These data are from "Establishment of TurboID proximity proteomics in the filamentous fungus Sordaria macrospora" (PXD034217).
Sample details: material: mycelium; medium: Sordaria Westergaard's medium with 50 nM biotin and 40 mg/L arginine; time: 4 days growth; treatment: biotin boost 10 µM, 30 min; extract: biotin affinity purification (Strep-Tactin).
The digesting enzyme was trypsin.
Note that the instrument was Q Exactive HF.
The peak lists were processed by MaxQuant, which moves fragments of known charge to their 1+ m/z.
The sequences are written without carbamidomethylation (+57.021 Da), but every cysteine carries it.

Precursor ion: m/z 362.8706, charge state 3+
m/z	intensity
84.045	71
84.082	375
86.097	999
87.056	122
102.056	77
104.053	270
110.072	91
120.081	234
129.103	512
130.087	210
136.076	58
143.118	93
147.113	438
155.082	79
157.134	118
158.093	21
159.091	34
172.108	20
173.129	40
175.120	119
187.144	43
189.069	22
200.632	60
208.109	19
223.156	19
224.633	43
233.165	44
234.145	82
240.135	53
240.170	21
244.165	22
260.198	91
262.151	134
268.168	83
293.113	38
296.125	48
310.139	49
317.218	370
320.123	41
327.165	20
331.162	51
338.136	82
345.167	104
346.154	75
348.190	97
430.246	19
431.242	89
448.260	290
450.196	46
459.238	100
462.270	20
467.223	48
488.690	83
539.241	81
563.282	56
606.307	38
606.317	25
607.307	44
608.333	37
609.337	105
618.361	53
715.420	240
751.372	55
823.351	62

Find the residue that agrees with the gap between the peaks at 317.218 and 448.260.
The two peaks differ by 131.042; this matches methionine (M), residue mass 131.040.

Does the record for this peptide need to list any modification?
No modification to report.

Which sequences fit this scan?
NEKPGLMGLK
Certainty: high

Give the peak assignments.
immonium L/I	86.10
y(1)-H2O	129.10
y(1)	147.11
immonium K-NH3	84.08
y(3)	317.22
y(4)	448.26
immonium M	104.05
y(7)	715.42
y(1)-NH3	130.09
a(1)	87.06
y(2)	260.20
int(PGL)	268.17
int(PG)	155.08
immonium E	102.06
immonium E-H2O	84.05
y(6)	618.36
y(4)(2+)	224.63
int(MG)	189.07
y(4)-H2O	430.25

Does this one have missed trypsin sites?
Zero.

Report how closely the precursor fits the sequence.
By calculation the m/z is 362.8707, which means an error of -0.3 ppm.

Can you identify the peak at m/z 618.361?
That peak, m/z 618.361, is y(6): the last 6 residues (GLMGLK), charge 1+.